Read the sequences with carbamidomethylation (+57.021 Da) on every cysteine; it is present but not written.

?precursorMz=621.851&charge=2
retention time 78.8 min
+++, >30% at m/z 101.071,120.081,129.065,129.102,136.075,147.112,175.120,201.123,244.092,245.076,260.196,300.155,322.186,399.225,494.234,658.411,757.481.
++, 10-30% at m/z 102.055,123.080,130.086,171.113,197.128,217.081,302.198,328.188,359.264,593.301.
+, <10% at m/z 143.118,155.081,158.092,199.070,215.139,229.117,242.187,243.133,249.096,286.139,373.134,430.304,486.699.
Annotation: y1 at 147.112, y2 at 260.196, y3 at 359.264, y4 at 430.304, y6 at 658.411, y7 at 757.481, b2 at 129.065, b3 at 244.092, b4 at 373.134, y1-H2O at 129.102, y1-NH3 at 130.086, y2-H2O at 242.187, a2 at 101.071, internal-DIA at 300.155, internal-IVD at 328.188, internal-VDIA at 399.225, Imm-E at 102.055
Peptide call: GADEIVDIAVLK
Confidence: 99%
Protein match: Trypsin-like serine protease (PTTT1_LOCUS1021, A0A8J9SCY2)
Position in protein: 83-94
Taxon: Phaeodactylum tricornutum

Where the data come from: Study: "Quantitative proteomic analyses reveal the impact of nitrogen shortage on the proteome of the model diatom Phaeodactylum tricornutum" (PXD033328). The specimen is from Phaeodactylum tricornutum. 20 µg protein stacked in NuPAGE gel, in-gel trypsin digestion, tip-based strong cation exchange into 4 fractions, C18 desalting; nanoLC (Reprosil C18, 140 min gradient) on Q Exactive HF, data-dependent MS/MS. enzyme=trypsin. The instrument was Q Exactive HF, and the fragmentation method was HCD.